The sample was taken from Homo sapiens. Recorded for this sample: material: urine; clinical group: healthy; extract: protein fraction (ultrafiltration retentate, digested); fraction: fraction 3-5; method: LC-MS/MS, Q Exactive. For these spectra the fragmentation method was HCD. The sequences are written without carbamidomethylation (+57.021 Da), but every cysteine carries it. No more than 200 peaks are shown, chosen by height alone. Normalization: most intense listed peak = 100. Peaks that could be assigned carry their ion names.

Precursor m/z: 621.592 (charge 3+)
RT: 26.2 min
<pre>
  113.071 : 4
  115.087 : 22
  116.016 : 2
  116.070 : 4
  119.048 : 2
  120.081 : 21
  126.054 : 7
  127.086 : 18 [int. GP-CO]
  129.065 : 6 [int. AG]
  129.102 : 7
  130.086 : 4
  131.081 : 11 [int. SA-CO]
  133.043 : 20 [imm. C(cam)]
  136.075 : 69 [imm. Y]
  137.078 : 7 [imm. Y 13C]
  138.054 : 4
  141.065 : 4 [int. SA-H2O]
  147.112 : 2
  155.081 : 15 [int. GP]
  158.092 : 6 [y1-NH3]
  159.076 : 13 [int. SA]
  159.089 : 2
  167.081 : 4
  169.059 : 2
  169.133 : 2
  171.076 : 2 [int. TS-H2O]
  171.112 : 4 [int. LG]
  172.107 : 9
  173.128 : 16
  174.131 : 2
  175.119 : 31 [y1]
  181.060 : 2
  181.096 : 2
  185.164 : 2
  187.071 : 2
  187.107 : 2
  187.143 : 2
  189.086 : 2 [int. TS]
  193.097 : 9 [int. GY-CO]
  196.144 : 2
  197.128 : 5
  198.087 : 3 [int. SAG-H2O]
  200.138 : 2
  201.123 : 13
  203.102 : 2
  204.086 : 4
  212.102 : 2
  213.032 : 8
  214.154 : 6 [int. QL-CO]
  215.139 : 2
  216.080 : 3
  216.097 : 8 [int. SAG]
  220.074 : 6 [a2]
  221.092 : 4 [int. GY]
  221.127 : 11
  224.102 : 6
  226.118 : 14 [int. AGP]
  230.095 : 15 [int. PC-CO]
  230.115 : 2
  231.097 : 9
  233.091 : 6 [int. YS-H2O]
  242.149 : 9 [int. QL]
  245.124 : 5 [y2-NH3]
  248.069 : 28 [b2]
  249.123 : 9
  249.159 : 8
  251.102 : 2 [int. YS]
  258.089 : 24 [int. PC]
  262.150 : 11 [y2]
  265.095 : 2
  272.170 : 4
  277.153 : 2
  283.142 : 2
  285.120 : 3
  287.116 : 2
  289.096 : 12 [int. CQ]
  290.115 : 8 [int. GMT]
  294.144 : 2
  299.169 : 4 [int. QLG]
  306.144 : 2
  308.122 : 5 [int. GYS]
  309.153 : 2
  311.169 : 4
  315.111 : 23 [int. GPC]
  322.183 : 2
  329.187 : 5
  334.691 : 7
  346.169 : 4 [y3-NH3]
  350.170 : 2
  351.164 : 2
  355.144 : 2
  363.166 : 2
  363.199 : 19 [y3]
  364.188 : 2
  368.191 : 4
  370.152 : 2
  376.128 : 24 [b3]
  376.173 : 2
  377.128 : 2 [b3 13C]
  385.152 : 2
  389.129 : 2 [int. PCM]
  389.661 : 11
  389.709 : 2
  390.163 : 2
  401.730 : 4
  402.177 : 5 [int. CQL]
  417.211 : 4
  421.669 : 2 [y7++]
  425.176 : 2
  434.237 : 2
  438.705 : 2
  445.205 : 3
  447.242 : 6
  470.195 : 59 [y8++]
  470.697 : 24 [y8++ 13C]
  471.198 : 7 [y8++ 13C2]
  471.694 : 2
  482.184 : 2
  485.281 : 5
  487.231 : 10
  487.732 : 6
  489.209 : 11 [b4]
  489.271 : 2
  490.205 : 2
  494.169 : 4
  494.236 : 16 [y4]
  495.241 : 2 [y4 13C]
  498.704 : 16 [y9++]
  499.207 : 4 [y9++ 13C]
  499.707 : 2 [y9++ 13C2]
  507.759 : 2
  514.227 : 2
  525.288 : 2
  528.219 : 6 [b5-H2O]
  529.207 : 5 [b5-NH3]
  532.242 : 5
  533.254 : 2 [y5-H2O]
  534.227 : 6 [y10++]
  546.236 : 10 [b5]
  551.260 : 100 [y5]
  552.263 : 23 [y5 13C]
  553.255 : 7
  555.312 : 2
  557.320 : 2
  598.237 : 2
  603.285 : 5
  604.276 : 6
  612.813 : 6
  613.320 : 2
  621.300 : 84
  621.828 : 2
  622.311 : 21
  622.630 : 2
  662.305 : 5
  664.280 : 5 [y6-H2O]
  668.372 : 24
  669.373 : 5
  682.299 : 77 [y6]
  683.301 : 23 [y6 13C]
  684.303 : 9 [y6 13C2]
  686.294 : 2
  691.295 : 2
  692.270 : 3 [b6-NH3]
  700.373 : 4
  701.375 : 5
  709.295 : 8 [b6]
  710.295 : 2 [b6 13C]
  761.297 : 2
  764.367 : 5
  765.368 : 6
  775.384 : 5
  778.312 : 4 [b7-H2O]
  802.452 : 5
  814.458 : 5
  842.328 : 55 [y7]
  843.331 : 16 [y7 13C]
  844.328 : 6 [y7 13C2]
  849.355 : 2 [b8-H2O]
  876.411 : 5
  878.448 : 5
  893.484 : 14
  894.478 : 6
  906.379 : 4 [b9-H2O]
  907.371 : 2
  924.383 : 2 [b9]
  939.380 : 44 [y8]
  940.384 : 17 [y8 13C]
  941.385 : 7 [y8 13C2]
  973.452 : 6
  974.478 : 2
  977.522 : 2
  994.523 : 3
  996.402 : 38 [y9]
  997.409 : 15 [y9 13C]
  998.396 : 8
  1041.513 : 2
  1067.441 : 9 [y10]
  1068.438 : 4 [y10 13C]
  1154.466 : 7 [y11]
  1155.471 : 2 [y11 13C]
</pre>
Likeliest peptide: SCQLGYSAGPCMGMTSR
Chance of being right: 0.99
Other contenders: none close
Mods: only the fixed ones | Formula: C73H119N23O26S4 | Monoisotopic mass: 1861.7579 Da | Share of listed intensity explained: 64% | Bond coverage: 15 of 16 | From protein: Protein AMBP (AMBP, P02760) | Species: Homo sapiens | Precursor neutral mass: 1861.754 Da | Order not fixed by the main ion series: S1-C2
Likely co-fragmented peptide: TFTPQPPGLER [z=2] - 249.123 (b2), 350.170 (b3), 668.372 (y6), 893.484 (y8), 994.523 (y9)